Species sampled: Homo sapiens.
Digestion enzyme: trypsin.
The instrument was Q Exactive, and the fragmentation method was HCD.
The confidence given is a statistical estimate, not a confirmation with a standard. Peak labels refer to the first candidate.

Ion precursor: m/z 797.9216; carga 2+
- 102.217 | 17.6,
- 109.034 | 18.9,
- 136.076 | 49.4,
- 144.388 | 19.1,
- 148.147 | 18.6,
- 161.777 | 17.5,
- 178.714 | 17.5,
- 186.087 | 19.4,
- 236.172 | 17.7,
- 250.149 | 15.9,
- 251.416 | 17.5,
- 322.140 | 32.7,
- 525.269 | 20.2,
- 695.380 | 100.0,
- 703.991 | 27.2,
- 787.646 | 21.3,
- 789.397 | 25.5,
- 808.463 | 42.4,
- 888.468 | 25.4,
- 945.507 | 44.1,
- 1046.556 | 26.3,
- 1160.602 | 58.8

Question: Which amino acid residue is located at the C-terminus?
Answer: R, arginine.

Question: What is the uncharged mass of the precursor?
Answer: Mass (neutral) 1593.829 Da, computed as (m/z − 1.00728) × 2.

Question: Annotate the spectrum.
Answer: immonium Y at 136.076, b3 at 322.140, y4 at 525.269, y6 at 695.380, p-NH3²⁺ at 789.397, y7 at 808.463, y8 at 945.507, y9 at 1046.556, y10 at 1160.602

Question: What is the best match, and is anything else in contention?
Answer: YASINTHLGIEQSR(+6) (confidence 99%)

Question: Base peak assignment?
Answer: The m/z 695.380 peak is y6, meaning the last 6 residues (GIEQSR), charge 1+.